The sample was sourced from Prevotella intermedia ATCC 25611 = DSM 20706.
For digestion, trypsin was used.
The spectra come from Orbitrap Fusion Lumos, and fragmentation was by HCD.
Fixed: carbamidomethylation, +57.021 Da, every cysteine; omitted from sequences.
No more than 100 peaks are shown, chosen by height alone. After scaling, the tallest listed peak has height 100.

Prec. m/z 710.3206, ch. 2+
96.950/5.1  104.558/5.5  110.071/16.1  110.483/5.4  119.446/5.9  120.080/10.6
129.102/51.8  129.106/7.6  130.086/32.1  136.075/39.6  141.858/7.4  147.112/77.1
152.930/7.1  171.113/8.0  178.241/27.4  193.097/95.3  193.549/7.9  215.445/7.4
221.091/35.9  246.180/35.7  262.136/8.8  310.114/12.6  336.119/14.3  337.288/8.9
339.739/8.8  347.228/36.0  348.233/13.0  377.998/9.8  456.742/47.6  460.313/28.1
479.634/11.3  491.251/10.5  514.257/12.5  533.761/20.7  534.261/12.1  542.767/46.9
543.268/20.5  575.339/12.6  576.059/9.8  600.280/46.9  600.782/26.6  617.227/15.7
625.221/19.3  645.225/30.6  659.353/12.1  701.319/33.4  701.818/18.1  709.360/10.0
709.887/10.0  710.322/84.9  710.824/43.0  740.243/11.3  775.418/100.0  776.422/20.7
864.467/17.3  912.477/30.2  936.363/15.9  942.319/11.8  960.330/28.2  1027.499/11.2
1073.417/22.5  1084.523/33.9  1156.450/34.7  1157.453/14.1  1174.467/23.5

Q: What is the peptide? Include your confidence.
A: GYDGN(+0.98)HGEDITIK - 0.99

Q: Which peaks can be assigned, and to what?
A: y7 775.418; a2 193.097; precursor²⁺ 710.322; y1 147.112; y1-H2O 129.102; y8²⁺ 456.742; y11²⁺ 600.280; y10²⁺ 542.767; precursor²⁺ 13C 710.824; imm Y 136.075; b2 221.091; y10 1084.523; precursor-H2O²⁺ 701.319; y1-NH3 130.086; b6 645.225; y8 912.477; y11²⁺ 13C 600.782; y7 13C 776.422; y10-H2O²⁺ 533.761; y10²⁺ 13C 543.268; precursor-H2O²⁺ 13C 701.818; imm H 110.071; a6 617.227; b3 336.119; internal GN(+0.98)H 310.114; y9²⁺ 514.257; y10-H2O²⁺ 13C 534.261; y9 1027.499